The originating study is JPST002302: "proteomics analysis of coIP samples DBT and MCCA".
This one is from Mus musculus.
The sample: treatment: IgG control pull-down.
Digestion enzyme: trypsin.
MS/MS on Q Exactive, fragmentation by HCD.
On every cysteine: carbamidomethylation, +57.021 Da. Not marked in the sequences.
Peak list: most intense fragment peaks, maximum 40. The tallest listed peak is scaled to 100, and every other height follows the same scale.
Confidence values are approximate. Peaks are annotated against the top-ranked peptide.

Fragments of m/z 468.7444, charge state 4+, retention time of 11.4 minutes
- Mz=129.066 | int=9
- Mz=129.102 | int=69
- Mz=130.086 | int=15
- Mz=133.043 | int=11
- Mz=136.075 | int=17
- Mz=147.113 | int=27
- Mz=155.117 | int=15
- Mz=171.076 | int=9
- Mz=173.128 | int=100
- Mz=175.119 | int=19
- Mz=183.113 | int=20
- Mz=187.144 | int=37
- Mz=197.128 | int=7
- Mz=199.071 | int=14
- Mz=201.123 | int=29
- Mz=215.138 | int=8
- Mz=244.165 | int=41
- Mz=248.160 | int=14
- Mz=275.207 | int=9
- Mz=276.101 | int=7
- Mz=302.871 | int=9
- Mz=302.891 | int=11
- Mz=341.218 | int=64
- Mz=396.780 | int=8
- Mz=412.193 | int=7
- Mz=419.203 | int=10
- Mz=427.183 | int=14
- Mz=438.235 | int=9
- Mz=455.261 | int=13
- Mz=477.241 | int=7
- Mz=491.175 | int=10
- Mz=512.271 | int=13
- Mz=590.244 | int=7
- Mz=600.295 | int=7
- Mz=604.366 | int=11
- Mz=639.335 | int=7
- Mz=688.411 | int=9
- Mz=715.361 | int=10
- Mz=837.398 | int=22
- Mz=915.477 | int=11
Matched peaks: 147.113 (y1 +K) | 244.165 (y2 +P) | 341.218 (y3 +P) | 455.261 (y4 +N) | 201.123 (b2 +TV) | 915.477 (b8) | 129.102 (y1-H2O) | 130.086 (y1-NH3) | 438.235 (y4-NH3) | 183.113 (b2-H2O) | 173.128 (a2) | 187.144 (TI-CO internal) | 197.128 (TI-H2O internal) | 215.138 (TI internal) | 276.101 (M[Oxidation]Q internal)
Proposed peptides:
- TVTIKEDQVM[Oxidation]QQNPPK (0.90)
Modified residues: oxidation on M10
Monoisotopic mass: 1870.9459 Da
Cleavages seen: 6 of 15
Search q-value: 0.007
Protein: Myosin-6 (Myh6, Q02566)
Position in protein: 68-83
Organism: Mus musculus
Precursor neutral mass: 1870.948 Da